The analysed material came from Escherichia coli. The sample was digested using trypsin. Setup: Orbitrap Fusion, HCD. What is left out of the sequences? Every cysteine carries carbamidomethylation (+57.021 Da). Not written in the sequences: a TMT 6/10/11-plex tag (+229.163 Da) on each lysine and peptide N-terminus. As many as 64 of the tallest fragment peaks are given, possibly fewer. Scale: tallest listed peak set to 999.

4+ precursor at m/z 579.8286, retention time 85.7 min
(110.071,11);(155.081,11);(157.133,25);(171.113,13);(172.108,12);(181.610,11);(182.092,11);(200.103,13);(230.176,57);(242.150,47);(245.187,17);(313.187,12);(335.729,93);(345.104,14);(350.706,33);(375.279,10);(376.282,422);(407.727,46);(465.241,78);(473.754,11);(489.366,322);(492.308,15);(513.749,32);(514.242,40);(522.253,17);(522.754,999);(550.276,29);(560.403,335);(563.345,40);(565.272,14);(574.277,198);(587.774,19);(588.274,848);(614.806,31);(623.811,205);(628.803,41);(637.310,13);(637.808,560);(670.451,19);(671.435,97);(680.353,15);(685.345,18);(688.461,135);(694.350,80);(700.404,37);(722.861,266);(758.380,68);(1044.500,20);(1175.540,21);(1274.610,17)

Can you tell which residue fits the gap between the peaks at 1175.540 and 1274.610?
The interval measures 99.070 and matches valine (V), residue mass 99.068.

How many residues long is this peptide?
Number of residues: 17.

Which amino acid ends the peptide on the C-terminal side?
Lysine, K.

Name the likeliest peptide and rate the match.
VYAHNDDMVIGAIQAIK
P(correct): 99%

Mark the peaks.
y1 376.282
y2 489.366
y2^2 245.187
y3 560.403
y4 688.461
b2 492.308
b3 563.345
b4 700.404
b4^2 350.706
b5^2 407.727
b6^2 465.241
b7 1044.500
b7^2 522.754
b8 1175.540
b8^2 588.274
b9 1274.610
b9^2 637.808
b10^2 694.350
b11^2 722.861
b12^2 758.380
y4-18 670.451
y4-17 671.435
b7-18^2 513.749
b7-17^2 514.242
b9-18^2 628.803
b10-18^2 685.345
internal IG 171.113
internal QA-28 172.108
internal QA 200.103
internal IQ 242.150
internal AIQ 313.187
internal NDD 345.104
imm H 110.071

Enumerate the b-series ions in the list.
b2, b3, b4, b5, b6, b7, b8, b9, b10, b11 and b12.

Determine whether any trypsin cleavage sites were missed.
There are none.

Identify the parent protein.
Galactofuranose-binding protein YtfQ (ytfQ, P39325), residues 216 to 232.